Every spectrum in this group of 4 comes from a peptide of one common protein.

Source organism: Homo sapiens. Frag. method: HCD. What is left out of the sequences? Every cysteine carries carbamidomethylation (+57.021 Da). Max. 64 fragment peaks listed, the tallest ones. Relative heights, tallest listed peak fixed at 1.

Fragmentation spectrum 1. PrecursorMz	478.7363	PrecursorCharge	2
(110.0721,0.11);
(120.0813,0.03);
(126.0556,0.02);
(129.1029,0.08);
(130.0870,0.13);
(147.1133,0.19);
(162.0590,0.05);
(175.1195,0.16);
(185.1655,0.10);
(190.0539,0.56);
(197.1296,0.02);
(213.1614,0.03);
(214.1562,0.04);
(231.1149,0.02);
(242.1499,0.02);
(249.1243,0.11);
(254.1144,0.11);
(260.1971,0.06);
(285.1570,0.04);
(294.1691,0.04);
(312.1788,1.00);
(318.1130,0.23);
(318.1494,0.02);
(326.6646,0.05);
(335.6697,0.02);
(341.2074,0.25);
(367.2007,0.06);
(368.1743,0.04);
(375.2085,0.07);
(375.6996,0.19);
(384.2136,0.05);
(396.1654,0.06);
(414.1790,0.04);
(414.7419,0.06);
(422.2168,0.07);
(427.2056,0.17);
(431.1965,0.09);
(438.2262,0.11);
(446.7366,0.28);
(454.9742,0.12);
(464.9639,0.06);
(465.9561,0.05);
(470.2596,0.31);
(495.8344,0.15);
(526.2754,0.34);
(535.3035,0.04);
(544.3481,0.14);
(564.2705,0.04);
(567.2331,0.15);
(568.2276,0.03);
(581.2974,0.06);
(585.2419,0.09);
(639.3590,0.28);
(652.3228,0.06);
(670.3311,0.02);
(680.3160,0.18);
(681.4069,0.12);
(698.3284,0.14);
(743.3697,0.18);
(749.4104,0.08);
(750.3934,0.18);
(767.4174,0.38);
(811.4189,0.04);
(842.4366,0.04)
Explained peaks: [(175.1195, "y1"), (312.1788, "y2"), (427.2056, "y3"), (526.2754, "y4"), (639.3590, "y5"), (767.4174, "y6"), (384.2136, "y6 2+"), (190.0539, "b1"), (318.1130, "b2"), (431.1965, "b3"), (294.1691, "y2-H2O"), (749.4104, "y6-H2O"), (750.3934, "y6-NH3"), (375.2085, "y6-H2O 2+"), (375.6996, "y6-NH3 2+"), (254.1144, "b2-CH4SO"), (367.2007, "b3-CH4SO"), (581.2974, "b5-CH4SO"), (162.0590, "a1"), (446.7366, "p-CH4SO 2+"), (185.1655, "internal LV-CO"), (213.1614, "internal LV"), (214.1562, "internal QL-CO"), (242.1499, "internal QL"), (110.0721, "imm(H)")]
Proposed sequence: (ac)-M(ox)QLVDHR
ID confidence: secure, 99%
Not ruled out: -

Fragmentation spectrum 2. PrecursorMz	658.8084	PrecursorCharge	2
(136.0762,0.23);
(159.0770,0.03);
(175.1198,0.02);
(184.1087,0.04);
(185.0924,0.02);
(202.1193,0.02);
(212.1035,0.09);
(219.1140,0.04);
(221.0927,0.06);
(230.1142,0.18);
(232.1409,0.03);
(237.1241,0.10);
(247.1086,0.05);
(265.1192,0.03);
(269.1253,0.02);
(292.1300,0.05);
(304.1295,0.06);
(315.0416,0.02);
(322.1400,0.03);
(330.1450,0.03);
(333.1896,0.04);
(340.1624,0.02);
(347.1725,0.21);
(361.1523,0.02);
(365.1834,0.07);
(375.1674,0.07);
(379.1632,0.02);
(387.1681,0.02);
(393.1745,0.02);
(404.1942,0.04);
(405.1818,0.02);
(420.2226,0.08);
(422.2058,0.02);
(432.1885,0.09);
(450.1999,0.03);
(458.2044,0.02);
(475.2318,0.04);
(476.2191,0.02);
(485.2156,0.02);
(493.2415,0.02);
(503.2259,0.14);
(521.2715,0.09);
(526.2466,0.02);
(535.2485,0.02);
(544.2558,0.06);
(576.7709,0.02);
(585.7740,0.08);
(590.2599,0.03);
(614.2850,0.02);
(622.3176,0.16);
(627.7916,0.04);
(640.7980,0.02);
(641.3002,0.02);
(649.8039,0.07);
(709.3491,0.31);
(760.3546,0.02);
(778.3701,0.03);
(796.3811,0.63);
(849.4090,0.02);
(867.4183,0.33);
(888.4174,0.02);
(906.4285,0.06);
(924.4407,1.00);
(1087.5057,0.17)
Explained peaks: [(175.1198, "y1"), (232.1409, "y2"), (333.1896, "y3"), (420.2226, "y4"), (521.2715, "y5"), (622.3176, "y6"), (709.3491, "y7"), (796.3811, "y8"), (867.4183, "y9"), (924.4407, "y10"), (1087.5057, "y11"), (544.2558, "y11 2+"), (230.1142, "b3"), (393.1745, "b4"), (450.1999, "b5"), (778.3701, "y8-H2O"), (849.4090, "y9-H2O"), (906.4285, "y10-H2O"), (535.2485, "y11-H2O 2+"), (585.7740, "y12-H2O 2+"), (614.2850, "y13-H2O 2+"), (212.1035, "b3-H2O"), (375.1674, "b4-H2O"), (432.1885, "b5-H2O"), (503.2259, "b6-H2O"), (590.2599, "b7-H2O"), (202.1193, "a3"), (365.1834, "a4"), (422.2058, "a5"), (649.8039, "p-H2O 2+"), (159.0770, "internal GT"), (221.0927, "internal YG"), (237.1241, "internal TY-CO"), (247.1086, "internal TY-H2O"), (265.1192, "internal TY"), (292.1300, "internal YGA"), (304.1295, "internal GTY-H2O"), (322.1400, "internal GTY"), (379.1632, "internal GTYG"), (136.0762, "imm(Y)")]
Proposed sequence: AGTYGASSTTSTGR
ID confidence: secure, 99%
Not ruled out: -

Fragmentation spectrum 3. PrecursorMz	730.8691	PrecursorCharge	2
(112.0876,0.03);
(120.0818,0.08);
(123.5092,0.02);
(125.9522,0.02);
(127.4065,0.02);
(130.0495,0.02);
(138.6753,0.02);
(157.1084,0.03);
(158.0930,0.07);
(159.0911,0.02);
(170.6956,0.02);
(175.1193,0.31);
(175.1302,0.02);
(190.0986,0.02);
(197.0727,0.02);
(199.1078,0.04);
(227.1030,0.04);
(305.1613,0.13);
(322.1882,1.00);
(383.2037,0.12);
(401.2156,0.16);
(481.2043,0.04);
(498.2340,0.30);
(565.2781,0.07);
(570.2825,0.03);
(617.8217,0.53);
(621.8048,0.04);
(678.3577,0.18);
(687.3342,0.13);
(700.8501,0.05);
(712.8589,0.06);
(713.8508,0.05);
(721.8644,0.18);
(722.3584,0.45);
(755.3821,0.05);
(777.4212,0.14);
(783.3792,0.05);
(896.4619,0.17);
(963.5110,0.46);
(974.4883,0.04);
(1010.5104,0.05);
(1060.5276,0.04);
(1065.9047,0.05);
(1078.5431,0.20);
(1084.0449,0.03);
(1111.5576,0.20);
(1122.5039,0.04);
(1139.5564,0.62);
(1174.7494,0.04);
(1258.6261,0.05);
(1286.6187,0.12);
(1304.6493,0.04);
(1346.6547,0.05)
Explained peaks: [(175.1193, "y1"), (322.1882, "y2"), (565.2781, "y4"), (678.3577, "y5"), (777.4212, "y6"), (963.5110, "y7"), (1078.5431, "y8"), (617.8217, "y9 2+"), (227.1030, "b2"), (383.2037, "b3"), (498.2340, "b4"), (783.3792, "b6"), (896.4619, "b7"), (1010.5104, "b8"), (1139.5564, "b9"), (570.2825, "b9 2+"), (1286.6187, "b10"), (157.1084, "y1-H2O"), (158.0930, "y1-NH3"), (305.1613, "y2-NH3"), (1060.5276, "y8-H2O"), (1346.6547, "y10-NH3"), (481.2043, "b4-NH3"), (1122.5039, "b9-NH3"), (199.1078, "a2"), (755.3821, "a6"), (1111.5576, "a9"), (1258.6261, "a10"), (721.8644, "p-H2O 2+"), (722.3584, "p-NH3 2+"), (112.0876, "imm(R-NH3)"), (120.0818, "imm(F)"), (159.0911, "imm(W)")]
Proposed sequence: PERDWVLNEFR
ID confidence: secure, 99%
Not ruled out: -

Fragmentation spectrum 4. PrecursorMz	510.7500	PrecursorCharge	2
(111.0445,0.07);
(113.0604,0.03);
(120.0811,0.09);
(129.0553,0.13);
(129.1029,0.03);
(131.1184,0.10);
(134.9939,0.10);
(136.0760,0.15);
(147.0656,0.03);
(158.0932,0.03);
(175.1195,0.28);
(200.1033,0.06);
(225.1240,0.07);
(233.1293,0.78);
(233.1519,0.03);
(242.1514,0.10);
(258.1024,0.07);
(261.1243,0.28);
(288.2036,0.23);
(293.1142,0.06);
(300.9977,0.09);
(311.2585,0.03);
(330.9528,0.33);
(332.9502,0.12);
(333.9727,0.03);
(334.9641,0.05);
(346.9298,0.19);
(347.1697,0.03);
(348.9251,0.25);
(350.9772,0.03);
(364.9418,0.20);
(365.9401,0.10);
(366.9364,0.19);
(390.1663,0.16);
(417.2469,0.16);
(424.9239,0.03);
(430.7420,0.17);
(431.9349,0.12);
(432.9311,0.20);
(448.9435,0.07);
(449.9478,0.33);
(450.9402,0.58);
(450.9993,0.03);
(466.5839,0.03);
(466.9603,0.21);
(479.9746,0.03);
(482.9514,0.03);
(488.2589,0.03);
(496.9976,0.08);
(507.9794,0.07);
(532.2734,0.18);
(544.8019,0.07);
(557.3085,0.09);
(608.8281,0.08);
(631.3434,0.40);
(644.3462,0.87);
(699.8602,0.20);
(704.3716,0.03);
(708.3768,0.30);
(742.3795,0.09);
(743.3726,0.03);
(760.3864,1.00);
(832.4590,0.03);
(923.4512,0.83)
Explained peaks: [(175.1195, "y1"), (288.2036, "y2"), (417.2469, "y3"), (532.2734, "y4"), (631.3434, "y5"), (760.3864, "y6"), (923.4512, "y7"), (261.1243, "b2"), (390.1663, "b3"), (158.0932, "y1-NH3"), (742.3795, "y6-H2O"), (233.1293, "a2"), (293.1142, "internal YE"), (136.0760, "imm(Y)")]
Proposed sequence: PYEVDELR
ID confidence: probable, 90%
Not ruled out: -

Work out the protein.
Probable ATP-dependent RNA helicase DDX17 (DDX17, Q92841).

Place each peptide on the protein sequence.
PYEVDELR (146-153), PERDWVLNEFR (455-465), MQLVDHR (549-555), AGTYGASSTTSTGR (657-670).

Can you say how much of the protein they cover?
Coverage by residue: 40 of 729 (5%).